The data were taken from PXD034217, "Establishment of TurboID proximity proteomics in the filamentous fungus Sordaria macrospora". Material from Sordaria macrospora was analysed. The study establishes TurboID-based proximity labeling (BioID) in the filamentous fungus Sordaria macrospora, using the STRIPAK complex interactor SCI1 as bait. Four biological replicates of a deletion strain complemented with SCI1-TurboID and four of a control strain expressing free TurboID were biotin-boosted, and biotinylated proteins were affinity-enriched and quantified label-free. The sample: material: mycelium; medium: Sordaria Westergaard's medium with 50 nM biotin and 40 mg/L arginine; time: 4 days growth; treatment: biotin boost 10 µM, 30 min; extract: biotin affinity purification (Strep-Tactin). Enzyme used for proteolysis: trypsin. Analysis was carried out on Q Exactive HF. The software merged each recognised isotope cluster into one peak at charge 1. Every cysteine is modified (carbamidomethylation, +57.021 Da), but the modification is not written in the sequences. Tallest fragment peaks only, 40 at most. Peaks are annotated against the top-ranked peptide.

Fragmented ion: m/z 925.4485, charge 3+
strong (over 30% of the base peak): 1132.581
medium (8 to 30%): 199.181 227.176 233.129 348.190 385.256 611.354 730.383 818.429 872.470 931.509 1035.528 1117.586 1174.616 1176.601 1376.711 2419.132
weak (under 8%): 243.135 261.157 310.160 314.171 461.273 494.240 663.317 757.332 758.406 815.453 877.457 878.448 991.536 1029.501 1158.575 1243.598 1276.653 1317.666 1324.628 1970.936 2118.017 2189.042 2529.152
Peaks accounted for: 261.157 y2, 348.190 y3, 461.273 y4, 818.429 y7, 931.509 y8, 1117.586 y9, 1174.616 y10, 1376.711 y12, 1970.936 y17, 2118.017 y18, 2189.042 y19, 2419.132 y21, 227.176 b2, 199.181 a2
Top hit: LLETEAFEDNTITTGWLDELISNK, carrying a sodium ion in place of a proton (+21.982 Da) at an undetermined site
Estimated confidence: 90%
Measured neutral mass: 2773.324 Da